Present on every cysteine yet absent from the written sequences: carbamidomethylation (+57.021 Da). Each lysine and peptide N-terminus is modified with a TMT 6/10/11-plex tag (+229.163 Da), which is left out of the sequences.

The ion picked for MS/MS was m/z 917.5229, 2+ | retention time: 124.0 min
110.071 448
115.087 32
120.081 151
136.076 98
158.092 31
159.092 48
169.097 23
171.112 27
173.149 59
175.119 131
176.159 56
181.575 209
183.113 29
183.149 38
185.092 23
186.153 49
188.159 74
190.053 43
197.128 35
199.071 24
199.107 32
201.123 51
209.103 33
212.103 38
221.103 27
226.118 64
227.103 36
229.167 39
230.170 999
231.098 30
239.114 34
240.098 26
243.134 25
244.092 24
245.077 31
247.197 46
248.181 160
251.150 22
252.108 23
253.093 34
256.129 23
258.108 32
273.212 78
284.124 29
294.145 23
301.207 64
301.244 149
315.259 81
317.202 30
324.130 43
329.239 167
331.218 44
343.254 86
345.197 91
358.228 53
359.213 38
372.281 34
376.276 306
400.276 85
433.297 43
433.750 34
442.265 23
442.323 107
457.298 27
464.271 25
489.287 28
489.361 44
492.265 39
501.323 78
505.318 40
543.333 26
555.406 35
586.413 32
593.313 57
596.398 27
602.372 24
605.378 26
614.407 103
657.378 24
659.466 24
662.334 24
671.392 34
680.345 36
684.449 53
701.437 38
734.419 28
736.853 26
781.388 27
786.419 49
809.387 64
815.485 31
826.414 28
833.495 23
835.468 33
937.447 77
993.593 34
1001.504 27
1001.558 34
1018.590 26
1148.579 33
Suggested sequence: VLIEMADTVQEK
Estimated probability: 90%
Other possibilities: none found
Theoretical neutral mass: 1833.0323 Da | Error: -0.6 ppm | Share of listed intensity explained: 30% | Bond coverage: 8 of 11 | Organism: Mus musculus | Residues the ladder does not order: A6-D7, T8-Q10
Peak labels: 376.276 y1; 505.318 y2; 833.495 y5; 329.239 b1; 442.323 b2; 555.406 b3; 684.449 b4; 815.485 b5; 1001.558 b7; 301.244 a1; 230.170 tag ion

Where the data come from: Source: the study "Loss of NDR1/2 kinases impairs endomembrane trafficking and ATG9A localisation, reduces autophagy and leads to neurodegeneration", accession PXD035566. This one is from Mus musculus. Recorded for this sample: strain: C57BL/6J background; material: hippocampus; time: postnatal day 20; extract: total proteome (phospho-enrichment flow-through), high-pH reversed-phase fraction; tmt mix: 5 control and 5 Ndr1/2 double knockout hippocampi; fraction: high-pH fraction 4. Proteolysis: trypsin. Fragmentation: HCD; instrument: Orbitrap Eclipse.